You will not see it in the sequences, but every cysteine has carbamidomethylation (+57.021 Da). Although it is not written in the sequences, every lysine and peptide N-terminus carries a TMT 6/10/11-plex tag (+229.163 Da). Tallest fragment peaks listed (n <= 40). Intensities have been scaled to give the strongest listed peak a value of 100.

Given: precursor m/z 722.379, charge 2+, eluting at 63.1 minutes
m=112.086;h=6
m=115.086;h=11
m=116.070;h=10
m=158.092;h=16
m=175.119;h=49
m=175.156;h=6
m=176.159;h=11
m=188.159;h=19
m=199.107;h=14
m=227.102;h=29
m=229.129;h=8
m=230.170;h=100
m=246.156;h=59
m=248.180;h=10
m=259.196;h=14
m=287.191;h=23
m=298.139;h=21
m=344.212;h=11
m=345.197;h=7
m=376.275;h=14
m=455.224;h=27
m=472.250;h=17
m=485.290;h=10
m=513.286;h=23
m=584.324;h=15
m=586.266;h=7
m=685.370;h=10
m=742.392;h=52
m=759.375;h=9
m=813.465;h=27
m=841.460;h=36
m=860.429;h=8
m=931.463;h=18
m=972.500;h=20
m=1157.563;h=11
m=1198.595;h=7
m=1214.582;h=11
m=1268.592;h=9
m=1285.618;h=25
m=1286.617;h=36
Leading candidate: GPEATGVMPEAR 99%
PTMs: only the fixed ones | Chemical formula: C58[13C]4H103N16[15N]O20S | Explained intensity: 78% | Bonds covered: 9 of 11 | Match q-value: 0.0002 | From protein: EH domain-binding protein 1-like protein 1 (EHBP1L1, Q8N3D4) | Location: 439-450 | Protein's organism: Homo sapiens | Observed mass: 1442.743 Da | Stretches of unproven order: P2-E3, P9-E10
Peak labels: tag ion at 230.170; y(2) at 246.156; b(6) at 742.392; y(1) at 175.119; b(7) at 841.460; internal PE at 227.102; y(4)-NH3 at 455.224; a(7) at 813.465; b(3) at 513.286; b(1) at 287.191; internal PEA at 298.139; b(8) at 972.500; y(9) at 931.463; y(4) at 472.250; y(1)-NH3 at 158.092; b(4) at 584.324; internal PE-CO at 199.107; a(1) at 259.196; y(11) at 1157.563; b(5) at 685.370; a(3) at 485.290; y(7) at 759.375; y(8) at 860.429; y(2)-NH3 at 229.129; b(10) at 1198.595; y(5)-NH3 at 586.266; imm(R-NH3) at 112.086

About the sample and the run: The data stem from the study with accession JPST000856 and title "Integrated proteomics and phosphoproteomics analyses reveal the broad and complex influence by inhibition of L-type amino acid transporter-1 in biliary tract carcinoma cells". Sampled organism(s): Homo sapiens. Experimental condition: strain: KKU-213; material: biliary tract cancer cells; extract: whole proteome. The proteins were cleaved with trypsin. Mass spectrometer: Q Exactive.